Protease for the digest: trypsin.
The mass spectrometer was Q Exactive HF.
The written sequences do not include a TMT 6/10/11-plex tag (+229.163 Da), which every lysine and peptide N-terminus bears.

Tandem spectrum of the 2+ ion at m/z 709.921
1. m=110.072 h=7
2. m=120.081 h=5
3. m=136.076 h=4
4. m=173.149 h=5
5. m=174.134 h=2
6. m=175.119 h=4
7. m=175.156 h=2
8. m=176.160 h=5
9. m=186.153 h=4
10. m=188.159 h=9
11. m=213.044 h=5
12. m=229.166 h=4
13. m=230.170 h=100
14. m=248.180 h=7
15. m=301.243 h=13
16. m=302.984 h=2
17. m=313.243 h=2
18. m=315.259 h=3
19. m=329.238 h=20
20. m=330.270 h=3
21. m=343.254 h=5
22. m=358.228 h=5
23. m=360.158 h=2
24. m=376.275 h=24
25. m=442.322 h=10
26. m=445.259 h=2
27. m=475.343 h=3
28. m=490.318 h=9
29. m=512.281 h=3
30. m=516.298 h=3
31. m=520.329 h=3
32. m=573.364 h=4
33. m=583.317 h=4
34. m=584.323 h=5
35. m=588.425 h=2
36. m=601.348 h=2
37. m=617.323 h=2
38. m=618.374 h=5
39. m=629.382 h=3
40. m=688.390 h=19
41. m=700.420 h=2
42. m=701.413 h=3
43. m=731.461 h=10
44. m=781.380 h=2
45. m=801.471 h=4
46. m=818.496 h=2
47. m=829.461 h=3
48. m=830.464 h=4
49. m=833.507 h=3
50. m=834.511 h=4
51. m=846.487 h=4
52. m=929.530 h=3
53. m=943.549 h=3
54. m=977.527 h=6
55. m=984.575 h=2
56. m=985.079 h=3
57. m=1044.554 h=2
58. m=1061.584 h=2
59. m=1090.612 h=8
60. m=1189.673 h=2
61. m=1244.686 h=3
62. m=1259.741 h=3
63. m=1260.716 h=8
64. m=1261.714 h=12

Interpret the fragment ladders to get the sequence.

The precursor has m/z 709.921 and charge 2+, which gives a neutral mass of 1417.827 Da.

The y series is read from the C-terminus and starts from water plus a proton (19.018):
y1 376.275: +357.257 = K(+229.16)
y2 490.318: +114.043 = N
y3 618.374: +128.056 = Q
y4 731.461: +113.087 = L/I
y5 846.487: +115.026 = D
y6 977.527: +131.040 = M
y7 1090.612: +113.085 = L/I
MH+ exceeds the last y ion by 328.22, corresponding to V with the terminal +229.16

In the b series, reading runs from the N-terminus and begins at a proton (1.007):
b1 329.238: +328.231 = V with the terminal +229.16
b2 442.322: +113.084 = L/I
b3 573.364: +131.042 = M
b4 688.390: +115.026 = D
b5 801.471: +113.081 = L/I
b6 929.530: +128.059 = Q
From the final b ion to the whole peptide (MH+ minus water): 471.29 = a gap consistent with K(+229.16) + N

matched_peptide = VLMDLQNK; calculated_mass = 1417.837 Da. Caveat: nothing in these steps tells L from I.

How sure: 0.99
Fragment matches:
376.28: y_1
490.32: y_2
618.37: y_3
731.46: y_4
846.49: y_5
977.53: y_6
1090.61: y_7
329.24: b_1
442.32: b_2
573.36: b_3
688.39: b_4
801.47: b_5
929.53: b_6
601.35: y_3-NH3
829.46: y_5-NH3
301.24: a_1
701.41: prec-NH3^2
360.16: internal LMD
230.17: intact tag
Probable co-eluting peptide: QSALAELVK, charge 2, m/z 708.94; its peaks: b_2 445.26, y_2 475.34, b_3 516.30, y_3 588.43, b_4 629.38, b_5 700.42